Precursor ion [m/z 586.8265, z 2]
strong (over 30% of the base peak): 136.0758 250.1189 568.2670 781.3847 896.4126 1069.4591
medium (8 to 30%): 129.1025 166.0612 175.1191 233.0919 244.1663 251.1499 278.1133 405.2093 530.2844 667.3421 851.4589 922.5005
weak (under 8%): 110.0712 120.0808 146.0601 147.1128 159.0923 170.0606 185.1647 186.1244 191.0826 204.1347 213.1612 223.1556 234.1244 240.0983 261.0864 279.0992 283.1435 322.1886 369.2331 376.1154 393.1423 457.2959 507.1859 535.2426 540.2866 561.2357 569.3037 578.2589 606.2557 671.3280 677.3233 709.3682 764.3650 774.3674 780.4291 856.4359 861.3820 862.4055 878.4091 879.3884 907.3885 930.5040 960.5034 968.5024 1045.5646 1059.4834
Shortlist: {"IHAATTNFIGK": "almost certain, 99%"}
Modified residues: none | Formula: C53H85N15O15 | Calculated mass: 1171.6350 Da | Backbone bonds with an ion: 8 of 10 | Protein: tRNA pseudouridine synthase B (truB, F0RDI4) | Position in protein: 113-123 | Species: Cellulophaga lytica
Interpreted peaks: y10^2 at 530.2844, y9 at 922.5005, b2 at 251.1499, y1-H2O at 129.1025, y8 at 851.4589, y2 at 204.1347, b8 at 856.4359, b3 at 322.1886, imm. F at 120.0808, y1 at 147.1128, imm. H at 110.0712, a2 at 223.1556, y7 at 780.4291, y2-H2O at 186.1244, b7 at 709.3682
Likely also present: NYDNVYTER/2 at m/z 587.26, with y1 at 175.1191, b2 at 278.1133, b3 at 393.1423, y3 at 405.2093, b4 at 507.1859, b5 at 606.2557, y5 at 667.3421, y6 at 781.3847, y7 at 896.4126, y8 at 1059.4834

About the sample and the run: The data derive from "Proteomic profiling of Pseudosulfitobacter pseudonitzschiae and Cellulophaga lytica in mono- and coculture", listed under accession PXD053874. The study's record names Cellulophaga lytica and Pseudosulfitobacter pseudonitzschiae. Sample details: material: cells from agar colonies; medium: RMAR agar (1.2% agar). Digestion of the proteins employed trypsin. Precursors were fragmented using HCD; instrument: Orbitrap Exploris 480.